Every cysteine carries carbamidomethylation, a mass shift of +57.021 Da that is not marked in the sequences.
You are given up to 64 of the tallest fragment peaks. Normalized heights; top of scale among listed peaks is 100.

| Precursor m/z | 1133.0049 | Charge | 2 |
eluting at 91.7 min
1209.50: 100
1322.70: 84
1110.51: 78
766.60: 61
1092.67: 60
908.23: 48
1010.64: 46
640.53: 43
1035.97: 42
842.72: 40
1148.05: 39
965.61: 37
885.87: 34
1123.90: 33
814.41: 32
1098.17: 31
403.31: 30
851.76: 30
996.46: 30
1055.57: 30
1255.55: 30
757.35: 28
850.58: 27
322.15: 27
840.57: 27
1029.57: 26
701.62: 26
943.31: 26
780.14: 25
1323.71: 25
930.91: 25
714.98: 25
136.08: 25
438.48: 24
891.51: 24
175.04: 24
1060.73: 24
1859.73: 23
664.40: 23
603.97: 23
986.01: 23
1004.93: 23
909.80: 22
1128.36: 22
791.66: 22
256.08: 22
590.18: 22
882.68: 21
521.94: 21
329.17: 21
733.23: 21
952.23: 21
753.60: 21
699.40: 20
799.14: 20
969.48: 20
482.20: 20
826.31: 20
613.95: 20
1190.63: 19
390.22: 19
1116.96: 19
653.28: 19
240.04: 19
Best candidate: WSEYDYVIVNDDLDESFR
Assignment confidence: 0.99
Calculated mass: 2263.9910 Da | Mass error: +1.9 ppm | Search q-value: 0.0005 | From protein: Guanylate kinase (gmk, A0A1S1P5K1) | Residues: 172-189 | Species: Methylorubrum extorquens | Precursor neutral mass: 2263.995 Da
Peak assignments:
- y1, 175.04
- y2, 322.15
- y5, 653.28
- y6, 766.60
- y8, 996.46
- y9, 1110.51
- y10, 1209.50
- y11, 1322.70
- y14++, 850.58
- b3, 403.31
- b7, 943.31
- b2-H2O, 256.08
- b6-H2O, 826.31
- p-H2O++, 1123.90
- imm Y, 136.08
- y11 isotope, 1323.71

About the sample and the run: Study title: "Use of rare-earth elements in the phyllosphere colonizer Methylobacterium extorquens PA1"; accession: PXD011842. The sample comes from Methylorubrum extorquens PA1. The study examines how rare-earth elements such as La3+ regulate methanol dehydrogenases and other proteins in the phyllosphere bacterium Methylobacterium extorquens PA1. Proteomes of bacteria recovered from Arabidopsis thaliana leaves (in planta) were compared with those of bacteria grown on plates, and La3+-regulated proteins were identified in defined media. The sample: strain: PA1; material: bacterial cells. Proteolysis: trypsin. MS instrument: Orbitrap Fusion | fragmentation: HCD. Low-resolution MS/MS; allow 0.5 m/z on fragment masses.